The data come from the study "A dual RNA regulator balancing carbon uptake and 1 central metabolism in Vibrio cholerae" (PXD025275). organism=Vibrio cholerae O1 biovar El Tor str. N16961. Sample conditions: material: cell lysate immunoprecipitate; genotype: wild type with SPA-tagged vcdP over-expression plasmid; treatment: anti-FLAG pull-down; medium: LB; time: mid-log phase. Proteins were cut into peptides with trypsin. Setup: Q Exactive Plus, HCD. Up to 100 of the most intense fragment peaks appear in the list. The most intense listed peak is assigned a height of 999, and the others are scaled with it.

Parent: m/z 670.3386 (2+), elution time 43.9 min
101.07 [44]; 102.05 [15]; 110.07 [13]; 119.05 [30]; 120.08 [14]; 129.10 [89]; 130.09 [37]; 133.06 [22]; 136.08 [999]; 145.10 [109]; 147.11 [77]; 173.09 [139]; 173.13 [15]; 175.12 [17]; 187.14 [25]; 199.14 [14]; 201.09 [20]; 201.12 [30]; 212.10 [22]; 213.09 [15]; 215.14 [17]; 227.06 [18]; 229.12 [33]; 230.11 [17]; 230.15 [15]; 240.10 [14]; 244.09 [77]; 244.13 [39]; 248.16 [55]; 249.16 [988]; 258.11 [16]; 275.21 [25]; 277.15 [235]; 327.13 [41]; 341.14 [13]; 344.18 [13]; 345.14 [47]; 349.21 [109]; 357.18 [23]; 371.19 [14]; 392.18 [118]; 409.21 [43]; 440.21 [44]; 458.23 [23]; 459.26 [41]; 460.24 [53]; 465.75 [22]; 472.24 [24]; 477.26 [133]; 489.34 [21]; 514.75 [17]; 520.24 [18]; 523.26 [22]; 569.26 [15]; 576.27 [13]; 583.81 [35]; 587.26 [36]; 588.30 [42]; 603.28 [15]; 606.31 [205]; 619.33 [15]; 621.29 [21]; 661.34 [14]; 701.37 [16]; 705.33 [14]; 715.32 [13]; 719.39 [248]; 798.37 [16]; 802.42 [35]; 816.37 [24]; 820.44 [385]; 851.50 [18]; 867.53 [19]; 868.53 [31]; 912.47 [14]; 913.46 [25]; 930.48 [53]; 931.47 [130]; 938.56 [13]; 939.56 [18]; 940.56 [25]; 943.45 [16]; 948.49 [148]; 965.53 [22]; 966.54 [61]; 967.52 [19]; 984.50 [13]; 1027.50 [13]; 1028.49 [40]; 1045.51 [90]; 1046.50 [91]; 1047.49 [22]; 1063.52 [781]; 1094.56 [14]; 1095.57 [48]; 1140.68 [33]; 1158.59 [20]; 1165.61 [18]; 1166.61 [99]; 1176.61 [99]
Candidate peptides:
1. YLDQTLEQTTK | 0.99
Mods: none; Error: -3.0 ppm; Explained intensity: 81%; Cleavages seen: 10 of 10; Source protein: Phospholipid/glycerol acyltransferase domain-containing protein (VC_A0921, Q9KL28); Protein positions: 84-94; Organism: Vibrio cholerae; Stretches of unproven order: none
Labelled peaks:
m/z 147.11: y1
m/z 248.16: y2
m/z 349.21: y3
m/z 477.26: y4
m/z 606.31: y5
m/z 719.39: y6
m/z 820.44: y7
m/z 948.49: y8
m/z 1063.52: y9
m/z 1176.61: y10
m/z 277.15: b2
m/z 392.18: b3
m/z 520.24: b4
m/z 621.29: b5
m/z 129.10: y1-18
m/z 130.09: y1-17
m/z 230.15: y2-18
m/z 459.26: y4-18
m/z 460.24: y4-17
m/z 588.30: y5-18
m/z 701.37: y6-18
m/z 802.42: y7-18
m/z 930.48: y8-18
m/z 931.47: y8-17
m/z 465.75: y8-18^2
m/z 1045.51: y9-18
m/z 1046.50: y9-17
m/z 523.26: y9-18^2
m/z 1158.59: y10-18
m/z 603.28: b5-18
m/z 249.16: a2
m/z 661.34: p-18^2
m/z 187.14: int TL-28
m/z 201.12: int LD-28
m/z 212.10: int QT-18
m/z 215.14: int TL
m/z 229.12: int LD
m/z 230.11: int QT
m/z 240.10: int EQ-18
m/z 244.09: int DQ
m/z 258.11: int EQ
m/z 327.13: int DQT-18
m/z 344.18: int TLE
m/z 345.14: int DQT
m/z 357.18: int LDQ
m/z 371.19: int LEQ
m/z 472.24: int QTLE
m/z 101.07: imm Q
m/z 102.05: imm E
m/z 136.08: imm Y